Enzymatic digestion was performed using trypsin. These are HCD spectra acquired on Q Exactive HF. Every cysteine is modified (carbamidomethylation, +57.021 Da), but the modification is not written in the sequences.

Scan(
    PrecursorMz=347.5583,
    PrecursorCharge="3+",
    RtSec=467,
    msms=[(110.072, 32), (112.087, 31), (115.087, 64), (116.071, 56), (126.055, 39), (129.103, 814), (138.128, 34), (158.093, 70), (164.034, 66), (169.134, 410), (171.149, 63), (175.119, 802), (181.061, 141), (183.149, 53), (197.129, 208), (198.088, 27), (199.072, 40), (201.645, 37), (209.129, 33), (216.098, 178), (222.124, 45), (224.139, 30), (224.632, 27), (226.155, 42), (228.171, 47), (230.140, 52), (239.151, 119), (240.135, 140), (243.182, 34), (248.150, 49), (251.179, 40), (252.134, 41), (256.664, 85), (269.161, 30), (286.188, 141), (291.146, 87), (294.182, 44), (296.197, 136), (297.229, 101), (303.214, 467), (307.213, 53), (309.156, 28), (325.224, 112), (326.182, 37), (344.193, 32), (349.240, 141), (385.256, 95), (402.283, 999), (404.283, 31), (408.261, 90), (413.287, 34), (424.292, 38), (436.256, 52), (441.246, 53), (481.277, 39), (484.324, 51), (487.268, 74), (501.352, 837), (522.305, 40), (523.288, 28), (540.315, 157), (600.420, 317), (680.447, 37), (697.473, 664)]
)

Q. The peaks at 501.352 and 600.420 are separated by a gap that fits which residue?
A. A residue mass of 99.068, that of valine (V), matches the observed gap of 99.068.

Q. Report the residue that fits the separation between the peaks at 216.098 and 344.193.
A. Delta = 128.095; match: lysine (K) (residue mass 128.095).

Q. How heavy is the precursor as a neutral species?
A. Mass (neutral) 1039.653 Da, computed as (m/z − 1.00728) × 3.

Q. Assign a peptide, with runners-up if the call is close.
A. SQKPVVVKR - confident

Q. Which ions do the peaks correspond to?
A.
mz,ion
175.12,y1 +R
303.21,y2 +K
402.28,y3 +V
201.65,y3^2
501.35,y4 +V
251.18,y4^2
600.42,y5 +V
697.47,y6 +P
349.24,y6^2
413.29,y7^2 +K
216.10,b2 +SQ
344.19,b3 +K
441.25,b4 +P
540.32,b5 +V
158.09,y1-NH3
286.19,y2-NH3
385.26,y3-NH3
484.32,y4-NH3
680.45,y6-NH3
198.09,b2-H2O
199.07,b2-NH3
326.18,b3-H2O
522.31,b5-H2O
523.29,b5-NH3
169.13,int. PV-CO
197.13,int. PV
226.16,int. KP
228.17,int. VK
296.20,int. PVV
325.22,int. KPV
424.29,int. KPVV
112.09,R-NH3 immonium